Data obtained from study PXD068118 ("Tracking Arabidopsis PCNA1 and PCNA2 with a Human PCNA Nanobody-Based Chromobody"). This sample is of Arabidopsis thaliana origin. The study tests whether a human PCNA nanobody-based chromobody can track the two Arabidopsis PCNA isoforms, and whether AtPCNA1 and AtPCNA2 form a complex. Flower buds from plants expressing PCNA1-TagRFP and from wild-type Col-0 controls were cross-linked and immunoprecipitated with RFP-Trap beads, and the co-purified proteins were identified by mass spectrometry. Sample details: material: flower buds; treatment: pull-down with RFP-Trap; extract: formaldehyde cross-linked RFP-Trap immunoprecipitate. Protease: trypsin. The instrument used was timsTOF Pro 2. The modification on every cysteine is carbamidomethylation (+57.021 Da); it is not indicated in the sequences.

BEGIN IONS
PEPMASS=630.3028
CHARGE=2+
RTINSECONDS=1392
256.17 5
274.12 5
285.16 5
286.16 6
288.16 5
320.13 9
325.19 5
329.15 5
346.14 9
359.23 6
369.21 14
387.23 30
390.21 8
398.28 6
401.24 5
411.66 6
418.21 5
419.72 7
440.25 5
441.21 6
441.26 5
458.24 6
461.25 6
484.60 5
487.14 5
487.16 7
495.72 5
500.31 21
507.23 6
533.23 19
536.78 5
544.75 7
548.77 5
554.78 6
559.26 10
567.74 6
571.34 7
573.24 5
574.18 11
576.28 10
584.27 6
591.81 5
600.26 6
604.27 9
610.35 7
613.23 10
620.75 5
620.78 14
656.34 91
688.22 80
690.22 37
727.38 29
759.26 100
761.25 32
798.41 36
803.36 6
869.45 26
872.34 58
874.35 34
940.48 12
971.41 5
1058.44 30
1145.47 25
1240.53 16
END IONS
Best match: DGFAAAAPTPGER
Est. probability: 0.99
PTMs: none; Explained intensity: 26%; Bond coverage: 6 of 12; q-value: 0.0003; Measured neutral mass: 1258.591 Da; Residues the ladder does not order: D1-F3, P8-T9, P10-R13
Marked peaks: 320.13: b3 | 441.21: y4-NH3 | 458.24: y4 | 533.23: b6 | 576.28: a7 | 604.27: b7 | 656.34: y6 | 727.38: y7 | 798.41: y8 | 869.45: y9 | 940.48: y10